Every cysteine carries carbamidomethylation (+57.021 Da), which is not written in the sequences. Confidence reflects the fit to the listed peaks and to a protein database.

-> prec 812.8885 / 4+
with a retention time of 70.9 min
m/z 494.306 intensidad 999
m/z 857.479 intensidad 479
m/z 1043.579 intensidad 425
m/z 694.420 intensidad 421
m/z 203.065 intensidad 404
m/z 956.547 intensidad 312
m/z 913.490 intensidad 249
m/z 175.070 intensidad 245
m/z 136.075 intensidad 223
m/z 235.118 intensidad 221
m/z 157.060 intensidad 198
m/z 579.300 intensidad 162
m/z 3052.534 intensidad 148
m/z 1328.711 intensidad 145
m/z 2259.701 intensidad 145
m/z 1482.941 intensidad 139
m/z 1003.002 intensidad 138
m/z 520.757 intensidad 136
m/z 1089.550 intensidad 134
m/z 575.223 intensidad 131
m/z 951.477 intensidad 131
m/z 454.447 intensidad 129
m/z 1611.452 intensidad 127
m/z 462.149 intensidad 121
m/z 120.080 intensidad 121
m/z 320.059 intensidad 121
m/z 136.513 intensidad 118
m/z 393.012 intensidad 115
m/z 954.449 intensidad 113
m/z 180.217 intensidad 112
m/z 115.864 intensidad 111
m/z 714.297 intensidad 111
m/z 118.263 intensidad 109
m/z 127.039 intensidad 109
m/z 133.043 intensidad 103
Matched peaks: 494.306 (y4), 857.479 (y7), 1043.579 (y9), 694.420 (y6), 203.065 (b2), 956.547 (y8), 175.070 (a2), 136.075 (imm(Y)), 235.118 (internal PH), 1328.711 (y12), 575.223 (b6), 462.149 (b5), 133.043 (imm(C(cam)))
Likeliest peptide: SDDSGLVYHCLACLSNQGDLSVYSIPHLK
Match confidence: fairly high
Mods: only the fixed ones | Chemical formula: C140H218N38O47S2 | Calculated mass: 3247.5278 Da | Precursor mass error: -0.9 ppm | Matched intensity: 59% | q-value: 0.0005 | Source protein: Lethal(2) giant larvae protein homolog 1-like isoform X1 (LOC116296285, A0A6P8I5D4) | Residues: 840-868 | Observed mass: 3247.525 Da | Residues whose order the peaks leave open: S1-D2, D3-G5, V7-Q17, G18-L20, S24-I25, P26-K29

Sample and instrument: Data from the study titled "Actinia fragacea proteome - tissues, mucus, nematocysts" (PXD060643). Source organism: Actinia fragacea. Sample details: extract: SDT buffer protein extract, trypsin digest. Enzyme: trypsin. Acquisition was done on Q Exactive HF.